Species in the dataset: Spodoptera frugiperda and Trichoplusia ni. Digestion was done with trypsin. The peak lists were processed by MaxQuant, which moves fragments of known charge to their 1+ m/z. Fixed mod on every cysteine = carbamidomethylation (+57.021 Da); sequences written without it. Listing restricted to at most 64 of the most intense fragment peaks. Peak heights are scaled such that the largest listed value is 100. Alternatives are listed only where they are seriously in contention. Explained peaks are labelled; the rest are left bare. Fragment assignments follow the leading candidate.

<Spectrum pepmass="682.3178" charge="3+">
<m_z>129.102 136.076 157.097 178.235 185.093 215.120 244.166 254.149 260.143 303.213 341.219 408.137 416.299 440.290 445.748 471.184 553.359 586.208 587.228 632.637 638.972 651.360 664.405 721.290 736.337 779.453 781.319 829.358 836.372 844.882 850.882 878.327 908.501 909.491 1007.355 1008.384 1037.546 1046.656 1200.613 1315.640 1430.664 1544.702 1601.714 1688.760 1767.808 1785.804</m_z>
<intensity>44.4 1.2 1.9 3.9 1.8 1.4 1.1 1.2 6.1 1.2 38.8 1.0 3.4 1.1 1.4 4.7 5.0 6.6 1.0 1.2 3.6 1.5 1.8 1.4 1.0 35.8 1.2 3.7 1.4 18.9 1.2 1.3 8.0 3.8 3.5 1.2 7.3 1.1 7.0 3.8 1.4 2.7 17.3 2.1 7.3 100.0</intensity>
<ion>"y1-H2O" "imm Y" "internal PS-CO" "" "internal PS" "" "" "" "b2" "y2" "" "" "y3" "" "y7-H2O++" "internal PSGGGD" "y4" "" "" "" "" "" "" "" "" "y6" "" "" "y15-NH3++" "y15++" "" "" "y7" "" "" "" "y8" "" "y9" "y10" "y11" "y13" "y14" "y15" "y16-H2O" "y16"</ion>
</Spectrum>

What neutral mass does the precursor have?
Subtract 1.00728 from the m/z and multiply the result by 3: 2043.932 Da.

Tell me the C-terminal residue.
Lysine, written K.

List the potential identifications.
MKPSGGGDDYEEPEHLRK [99%]

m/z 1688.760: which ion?
Peak at m/z 1688.760, assigned y15: the last 15 residues (SGGGDDYEEPEHLRK), charge 1+.

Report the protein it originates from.
LOW QUALITY PROTEIN: heterogeneous nuclear ribonucleoprotein A1, A2/B1 homolog (LOC113505806, A0A7E5WUC4, Trichoplusia ni), residues 1 to 18.